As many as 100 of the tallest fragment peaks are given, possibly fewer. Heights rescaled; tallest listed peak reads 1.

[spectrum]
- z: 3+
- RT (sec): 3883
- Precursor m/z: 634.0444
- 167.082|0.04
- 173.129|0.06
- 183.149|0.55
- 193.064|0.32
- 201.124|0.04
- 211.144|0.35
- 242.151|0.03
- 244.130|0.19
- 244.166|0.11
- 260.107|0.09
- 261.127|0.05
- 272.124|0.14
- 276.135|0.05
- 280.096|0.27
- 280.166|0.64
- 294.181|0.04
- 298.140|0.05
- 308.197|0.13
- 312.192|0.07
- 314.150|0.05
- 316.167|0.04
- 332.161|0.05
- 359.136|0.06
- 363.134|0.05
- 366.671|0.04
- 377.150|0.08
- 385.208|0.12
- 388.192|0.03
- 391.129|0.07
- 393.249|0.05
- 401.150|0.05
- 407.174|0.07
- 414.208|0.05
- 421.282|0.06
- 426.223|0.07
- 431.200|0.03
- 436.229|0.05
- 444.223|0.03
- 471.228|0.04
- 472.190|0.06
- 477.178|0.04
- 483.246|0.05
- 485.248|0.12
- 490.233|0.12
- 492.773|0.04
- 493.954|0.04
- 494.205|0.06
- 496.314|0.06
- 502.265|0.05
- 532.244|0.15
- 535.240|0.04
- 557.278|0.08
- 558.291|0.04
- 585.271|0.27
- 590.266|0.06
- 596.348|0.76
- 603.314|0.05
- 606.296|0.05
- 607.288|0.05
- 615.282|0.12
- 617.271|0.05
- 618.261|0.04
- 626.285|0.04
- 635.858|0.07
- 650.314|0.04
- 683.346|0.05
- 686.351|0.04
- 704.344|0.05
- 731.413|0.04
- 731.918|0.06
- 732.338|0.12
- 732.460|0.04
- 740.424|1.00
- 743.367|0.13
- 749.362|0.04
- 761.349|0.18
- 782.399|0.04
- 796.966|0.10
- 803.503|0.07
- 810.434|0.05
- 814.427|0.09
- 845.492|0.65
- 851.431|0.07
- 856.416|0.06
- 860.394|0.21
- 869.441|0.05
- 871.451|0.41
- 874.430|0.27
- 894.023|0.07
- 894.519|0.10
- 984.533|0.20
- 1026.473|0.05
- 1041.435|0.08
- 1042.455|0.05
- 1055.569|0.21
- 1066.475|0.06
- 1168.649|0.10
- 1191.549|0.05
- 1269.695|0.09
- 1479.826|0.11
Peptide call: LPPLPLTLALGAFLNH[Carbamidomethyl]R
Reliability: 65%
Measured neutral mass: 1899.111 Da
Fragment assignments: 183.149 a2; 211.144 b2; 242.151 int(ALG); 276.135 int(GAF); 294.181 int(PLT-H2O); 308.197 b3; 312.192 int(PLT); 421.282 b4; 436.229 y7(2+); 483.246 y3; 492.773 y8(2+); 496.314 int(PLTLA); 596.348 y16(3+); 731.413 y13-H2O(2+); 731.918 y13-NH3(2+); 732.460 b7; 740.424 y13(2+); 796.966 y14(2+); 814.427 y6; 845.492 y15(2+); 871.451 y7; 894.023 y16(2+); 894.519 y16(2+) M+1; 984.533 y8; 1055.569 y9; 1168.649 y10; 1269.695 y11; 1479.826 y13

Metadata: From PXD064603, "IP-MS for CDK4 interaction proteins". Species: Homo sapiens. Flag immunoprecipitation-mass spectrometry was used to find proteins that interact with CDK4, seeking deubiquitinases that control CDK4 stability. HEK-293T cells were transfected with Flag-tagged CDK4 or an empty Flag vector and the anti-Flag pull-downs were compared. Conditions of this sample: strain: HEK-293T; material: cells; genotype: Flag-CDK4 overexpression; treatment: anti-Flag immunoprecipitation; time: 48 h after transfection; extract: Flag M2-agarose pull-down, SDS-PAGE. Proteolysis was carried out with trypsin. The peptide ions were fragmented by HCD; the mass spectrometer was Orbitrap Fusion Lumos.